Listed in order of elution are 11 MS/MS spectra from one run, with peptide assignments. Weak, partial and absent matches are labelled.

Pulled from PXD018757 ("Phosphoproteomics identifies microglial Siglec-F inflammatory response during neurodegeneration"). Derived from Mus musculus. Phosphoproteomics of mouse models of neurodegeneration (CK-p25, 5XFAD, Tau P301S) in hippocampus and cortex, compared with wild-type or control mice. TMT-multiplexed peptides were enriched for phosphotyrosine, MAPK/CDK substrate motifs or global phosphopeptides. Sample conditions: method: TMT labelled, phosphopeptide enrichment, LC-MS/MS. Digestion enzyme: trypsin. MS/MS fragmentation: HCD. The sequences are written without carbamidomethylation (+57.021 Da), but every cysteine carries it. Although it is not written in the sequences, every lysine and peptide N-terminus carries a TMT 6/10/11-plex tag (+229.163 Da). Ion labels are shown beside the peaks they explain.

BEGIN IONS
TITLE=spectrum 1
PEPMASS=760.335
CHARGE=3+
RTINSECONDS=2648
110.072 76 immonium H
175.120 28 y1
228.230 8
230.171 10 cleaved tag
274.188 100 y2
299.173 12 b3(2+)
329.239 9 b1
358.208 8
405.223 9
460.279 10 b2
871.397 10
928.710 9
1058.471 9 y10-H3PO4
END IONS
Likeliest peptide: VMHTQCHSTPDS[Phospho]AEDVR
Confidence: 45%
Not ruled out: VMHTQCHST[Phospho]PDSAEDVR, 25%; VMHTQCHS[Phospho]TPDSAEDVR, 15%; VMHT[Phospho]QCHSTPDSAEDVR, 5%
Positional isomers that this scan does not fully resolve.

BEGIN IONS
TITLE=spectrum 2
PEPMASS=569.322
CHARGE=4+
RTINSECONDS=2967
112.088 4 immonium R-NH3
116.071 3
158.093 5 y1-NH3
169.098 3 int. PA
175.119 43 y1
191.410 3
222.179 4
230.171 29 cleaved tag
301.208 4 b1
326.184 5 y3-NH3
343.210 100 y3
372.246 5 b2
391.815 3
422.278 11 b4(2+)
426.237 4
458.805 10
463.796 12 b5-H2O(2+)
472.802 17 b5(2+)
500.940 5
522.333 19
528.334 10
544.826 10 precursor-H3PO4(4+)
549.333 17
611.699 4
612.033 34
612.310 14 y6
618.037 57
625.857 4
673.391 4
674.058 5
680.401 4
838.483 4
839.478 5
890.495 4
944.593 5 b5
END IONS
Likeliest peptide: AANKTPPKS[Phospho]PGDPAR
Confidence: 80%
Not ruled out: AANKT[Phospho]PPKSPGDPAR, 20%
Positional isomers that this scan does not fully resolve.

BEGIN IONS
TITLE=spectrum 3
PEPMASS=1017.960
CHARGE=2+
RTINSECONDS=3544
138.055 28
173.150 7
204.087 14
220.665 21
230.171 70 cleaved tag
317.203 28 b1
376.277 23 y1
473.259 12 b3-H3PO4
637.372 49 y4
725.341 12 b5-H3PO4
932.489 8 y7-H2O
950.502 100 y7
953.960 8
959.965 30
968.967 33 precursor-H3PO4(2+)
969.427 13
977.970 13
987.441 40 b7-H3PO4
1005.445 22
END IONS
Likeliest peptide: SSS[Phospho]HDFDPTDSSSK
Confidence: 50%
Not ruled out: SS[Phospho]SHDFDPTDSSSK, 35%
Positional isomers that this scan does not fully resolve.

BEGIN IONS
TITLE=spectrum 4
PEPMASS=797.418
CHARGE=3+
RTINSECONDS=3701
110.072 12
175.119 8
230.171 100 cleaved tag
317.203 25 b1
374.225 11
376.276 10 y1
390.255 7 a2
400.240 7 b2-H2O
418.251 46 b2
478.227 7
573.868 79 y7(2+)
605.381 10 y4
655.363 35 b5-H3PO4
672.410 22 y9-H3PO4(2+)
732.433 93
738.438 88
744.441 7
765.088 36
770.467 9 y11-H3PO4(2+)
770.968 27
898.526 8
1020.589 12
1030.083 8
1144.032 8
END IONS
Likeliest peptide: STPAS[Phospho]PVQS[Phospho]PSKAGTK
Confidence: 90%
Not ruled out: -

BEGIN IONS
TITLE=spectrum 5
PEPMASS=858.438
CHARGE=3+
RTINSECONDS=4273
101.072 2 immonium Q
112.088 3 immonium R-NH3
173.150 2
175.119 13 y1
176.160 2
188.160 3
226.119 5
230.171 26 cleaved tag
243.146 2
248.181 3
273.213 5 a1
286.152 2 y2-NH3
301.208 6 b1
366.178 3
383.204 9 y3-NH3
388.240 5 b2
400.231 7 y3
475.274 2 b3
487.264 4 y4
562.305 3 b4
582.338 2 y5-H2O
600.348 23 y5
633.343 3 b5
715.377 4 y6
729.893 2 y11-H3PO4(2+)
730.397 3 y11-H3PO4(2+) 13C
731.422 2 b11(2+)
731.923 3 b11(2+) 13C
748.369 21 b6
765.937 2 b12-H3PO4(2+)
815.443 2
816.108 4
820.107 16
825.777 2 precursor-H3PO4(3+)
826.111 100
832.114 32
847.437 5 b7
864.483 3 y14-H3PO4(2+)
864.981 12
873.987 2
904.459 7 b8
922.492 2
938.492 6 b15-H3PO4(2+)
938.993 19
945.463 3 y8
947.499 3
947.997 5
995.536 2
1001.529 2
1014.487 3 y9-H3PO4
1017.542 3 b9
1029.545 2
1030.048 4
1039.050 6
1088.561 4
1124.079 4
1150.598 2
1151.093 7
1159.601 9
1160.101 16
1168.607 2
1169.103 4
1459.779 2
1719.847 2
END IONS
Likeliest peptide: ASSSADVGISKS[Phospho]TEDLSPQR
Confidence: 95%
Not ruled out: -

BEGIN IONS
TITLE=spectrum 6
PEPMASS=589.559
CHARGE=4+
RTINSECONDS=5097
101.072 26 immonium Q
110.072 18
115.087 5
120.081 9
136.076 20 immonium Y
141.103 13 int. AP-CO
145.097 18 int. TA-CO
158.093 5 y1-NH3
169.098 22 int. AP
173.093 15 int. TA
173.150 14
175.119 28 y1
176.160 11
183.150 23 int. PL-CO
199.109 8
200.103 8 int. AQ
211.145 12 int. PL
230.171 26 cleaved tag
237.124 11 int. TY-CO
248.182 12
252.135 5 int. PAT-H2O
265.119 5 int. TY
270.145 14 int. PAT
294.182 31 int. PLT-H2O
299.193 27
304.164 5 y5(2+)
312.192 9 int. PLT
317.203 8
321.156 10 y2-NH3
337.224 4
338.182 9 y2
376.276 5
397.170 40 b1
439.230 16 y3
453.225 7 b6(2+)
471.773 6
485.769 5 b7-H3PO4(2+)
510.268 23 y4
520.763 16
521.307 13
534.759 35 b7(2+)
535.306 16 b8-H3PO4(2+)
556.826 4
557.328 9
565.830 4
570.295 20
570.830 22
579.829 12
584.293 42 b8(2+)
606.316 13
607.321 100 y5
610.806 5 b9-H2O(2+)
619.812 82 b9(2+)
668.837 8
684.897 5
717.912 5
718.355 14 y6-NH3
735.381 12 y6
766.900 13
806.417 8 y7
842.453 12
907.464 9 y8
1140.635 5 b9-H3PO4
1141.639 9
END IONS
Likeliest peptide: S[Phospho]PPRASYVAPLTAQPATYR
Confidence: 90%
Not ruled out: SPPRAS[Phospho]YVAPLTAQPATYR, 5%
Positional isomers that this scan does not fully resolve.

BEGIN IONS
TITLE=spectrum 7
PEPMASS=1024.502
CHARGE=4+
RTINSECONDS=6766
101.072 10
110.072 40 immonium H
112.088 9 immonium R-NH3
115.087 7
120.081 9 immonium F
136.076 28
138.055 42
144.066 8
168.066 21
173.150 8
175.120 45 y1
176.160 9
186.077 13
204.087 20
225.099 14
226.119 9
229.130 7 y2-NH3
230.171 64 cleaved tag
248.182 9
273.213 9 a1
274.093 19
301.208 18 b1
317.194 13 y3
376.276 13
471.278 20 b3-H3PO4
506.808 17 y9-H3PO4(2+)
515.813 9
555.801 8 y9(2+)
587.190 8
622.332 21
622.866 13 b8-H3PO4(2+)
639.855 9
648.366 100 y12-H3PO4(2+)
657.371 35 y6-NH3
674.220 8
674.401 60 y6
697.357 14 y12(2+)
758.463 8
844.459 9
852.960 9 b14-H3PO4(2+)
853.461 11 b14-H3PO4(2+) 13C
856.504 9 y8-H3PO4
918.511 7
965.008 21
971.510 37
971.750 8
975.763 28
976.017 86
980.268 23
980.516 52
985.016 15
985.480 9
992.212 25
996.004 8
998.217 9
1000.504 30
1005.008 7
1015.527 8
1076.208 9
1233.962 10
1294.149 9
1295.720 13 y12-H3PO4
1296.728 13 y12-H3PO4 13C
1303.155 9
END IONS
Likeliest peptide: ATS[Phospho]LKSSEAAGSSSLISHCSSDPADRLS[Phospho]PFLAAR
Confidence: 35%
Not ruled out: AT[Phospho]SLKSSEAAGSSSLISHCSSDPADRLS[Phospho]PFLAAR, 25%; ATSLKS[Phospho]SEAAGSSSLISHCSSDPADRLS[Phospho]PFLAAR, 10%; ATSLKSS[Phospho]EAAGSSSLISHCSSDPADRLS[Phospho]PFLAAR, 5%
Positional isomers that this scan does not fully resolve.

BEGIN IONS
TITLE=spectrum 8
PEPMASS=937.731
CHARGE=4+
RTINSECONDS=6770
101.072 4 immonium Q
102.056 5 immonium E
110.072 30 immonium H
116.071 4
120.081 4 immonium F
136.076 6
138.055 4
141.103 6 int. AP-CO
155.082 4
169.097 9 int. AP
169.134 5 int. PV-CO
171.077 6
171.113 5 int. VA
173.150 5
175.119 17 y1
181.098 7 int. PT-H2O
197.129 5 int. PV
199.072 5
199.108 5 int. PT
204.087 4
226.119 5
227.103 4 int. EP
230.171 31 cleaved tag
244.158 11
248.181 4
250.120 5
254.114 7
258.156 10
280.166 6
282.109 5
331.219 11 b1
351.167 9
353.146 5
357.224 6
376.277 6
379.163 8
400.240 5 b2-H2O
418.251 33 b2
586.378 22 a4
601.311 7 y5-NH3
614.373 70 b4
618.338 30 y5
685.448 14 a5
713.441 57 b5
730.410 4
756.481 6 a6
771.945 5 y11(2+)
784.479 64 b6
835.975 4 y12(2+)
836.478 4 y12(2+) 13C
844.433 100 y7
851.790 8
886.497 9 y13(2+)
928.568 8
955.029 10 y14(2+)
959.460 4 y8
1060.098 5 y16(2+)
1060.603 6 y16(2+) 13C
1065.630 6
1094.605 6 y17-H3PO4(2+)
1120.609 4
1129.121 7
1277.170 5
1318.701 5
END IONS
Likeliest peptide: TSPVVAPTSEPS[Phospho]S[Phospho]PLHTQLLKDPEPAFQR
Confidence: 35%
Not ruled out: TSPVVAPTS[Phospho]EPSS[Phospho]PLHTQLLKDPEPAFQR, 35%; TSPVVAPT[Phospho]SEPSS[Phospho]PLHTQLLKDPEPAFQR, 20%
Positional isomers that this scan does not fully resolve.

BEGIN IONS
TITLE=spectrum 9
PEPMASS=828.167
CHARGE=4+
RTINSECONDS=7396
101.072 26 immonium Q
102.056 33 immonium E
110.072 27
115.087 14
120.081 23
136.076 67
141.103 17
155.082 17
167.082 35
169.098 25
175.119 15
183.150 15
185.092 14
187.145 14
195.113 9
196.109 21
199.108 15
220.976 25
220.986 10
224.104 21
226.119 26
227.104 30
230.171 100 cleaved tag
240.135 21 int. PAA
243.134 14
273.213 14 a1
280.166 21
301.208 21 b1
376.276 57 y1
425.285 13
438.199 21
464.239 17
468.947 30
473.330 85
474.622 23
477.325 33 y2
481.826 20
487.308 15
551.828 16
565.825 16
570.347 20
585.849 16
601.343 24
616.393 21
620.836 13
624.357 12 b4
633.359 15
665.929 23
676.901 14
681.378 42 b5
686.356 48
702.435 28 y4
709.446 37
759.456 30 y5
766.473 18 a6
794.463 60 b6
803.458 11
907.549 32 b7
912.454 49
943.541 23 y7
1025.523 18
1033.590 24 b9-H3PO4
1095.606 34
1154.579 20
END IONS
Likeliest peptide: APPEGLLGS[Phospho]PAAASGESALLTS[Phospho]PSGPQTK
Confidence: 30%
Not ruled out: APPEGLLGS[Phospho]PAAAS[Phospho]GESALLTSPSGPQTK, 25%; APPEGLLGS[Phospho]PAAASGES[Phospho]ALLTSPSGPQTK, 20%; APPEGLLGS[Phospho]PAAASGESALLT[Phospho]SPSGPQTK, 10%
Positional isomers that this scan does not fully resolve.

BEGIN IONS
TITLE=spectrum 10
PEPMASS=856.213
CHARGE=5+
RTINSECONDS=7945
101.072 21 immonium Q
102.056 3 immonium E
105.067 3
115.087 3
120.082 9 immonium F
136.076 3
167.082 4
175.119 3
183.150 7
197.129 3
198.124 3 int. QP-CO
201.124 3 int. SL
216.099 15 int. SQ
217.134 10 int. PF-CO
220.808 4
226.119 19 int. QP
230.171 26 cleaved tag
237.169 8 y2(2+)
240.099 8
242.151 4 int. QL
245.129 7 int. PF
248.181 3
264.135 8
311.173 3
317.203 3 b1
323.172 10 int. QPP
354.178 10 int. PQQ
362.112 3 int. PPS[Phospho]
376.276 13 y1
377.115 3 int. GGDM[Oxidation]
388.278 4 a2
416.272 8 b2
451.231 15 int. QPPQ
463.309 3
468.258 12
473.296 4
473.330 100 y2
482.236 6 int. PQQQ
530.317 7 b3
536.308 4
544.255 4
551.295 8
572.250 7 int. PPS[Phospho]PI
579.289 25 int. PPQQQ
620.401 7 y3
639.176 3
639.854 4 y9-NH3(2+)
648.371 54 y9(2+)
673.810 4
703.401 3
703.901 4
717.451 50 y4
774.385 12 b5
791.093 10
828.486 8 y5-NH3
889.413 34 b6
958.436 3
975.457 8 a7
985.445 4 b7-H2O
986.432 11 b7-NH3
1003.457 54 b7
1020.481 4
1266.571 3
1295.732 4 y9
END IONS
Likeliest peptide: SVNEDDNPPS[Phospho]PIGGDM[Oxidation]M[Oxidation]DSLISQLQPPQQQPFPK
Confidence: 65%
Not ruled out: SVNEDDNPPSPIGGDM[Oxidation]M[Oxidation]DS[Phospho]LISQLQPPQQQPFPK, 10%; SVNEDDNPPSPIGGDM[Oxidation]M[Oxidation]DSLIS[Phospho]QLQPPQQQPFPK, 10%
Positional isomers that this scan does not fully resolve.

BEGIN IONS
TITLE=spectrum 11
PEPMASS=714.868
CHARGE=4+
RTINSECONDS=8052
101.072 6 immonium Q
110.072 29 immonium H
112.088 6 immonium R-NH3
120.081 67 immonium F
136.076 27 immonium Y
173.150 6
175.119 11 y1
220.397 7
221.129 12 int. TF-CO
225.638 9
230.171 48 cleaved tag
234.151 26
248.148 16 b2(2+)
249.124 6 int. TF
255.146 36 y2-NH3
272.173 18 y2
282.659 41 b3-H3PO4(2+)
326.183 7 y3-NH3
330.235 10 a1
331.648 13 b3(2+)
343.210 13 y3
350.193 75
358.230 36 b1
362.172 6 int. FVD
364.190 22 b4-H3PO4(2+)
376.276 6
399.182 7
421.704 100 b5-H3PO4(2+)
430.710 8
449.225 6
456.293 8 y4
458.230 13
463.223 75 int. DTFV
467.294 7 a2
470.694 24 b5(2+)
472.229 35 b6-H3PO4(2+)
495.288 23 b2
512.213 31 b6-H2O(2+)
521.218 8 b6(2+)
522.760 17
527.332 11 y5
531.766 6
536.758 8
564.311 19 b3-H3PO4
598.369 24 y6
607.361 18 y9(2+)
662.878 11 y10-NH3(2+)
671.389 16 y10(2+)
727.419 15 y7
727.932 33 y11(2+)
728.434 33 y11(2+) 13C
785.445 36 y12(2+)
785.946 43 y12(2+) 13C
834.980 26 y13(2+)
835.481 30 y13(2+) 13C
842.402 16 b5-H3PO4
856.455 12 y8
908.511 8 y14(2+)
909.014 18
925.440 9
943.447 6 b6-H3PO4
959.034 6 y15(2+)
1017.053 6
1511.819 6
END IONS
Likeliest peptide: QHS[Phospho]YDTFVDLQKEEAALAPR
Confidence: 99%
Not ruled out: -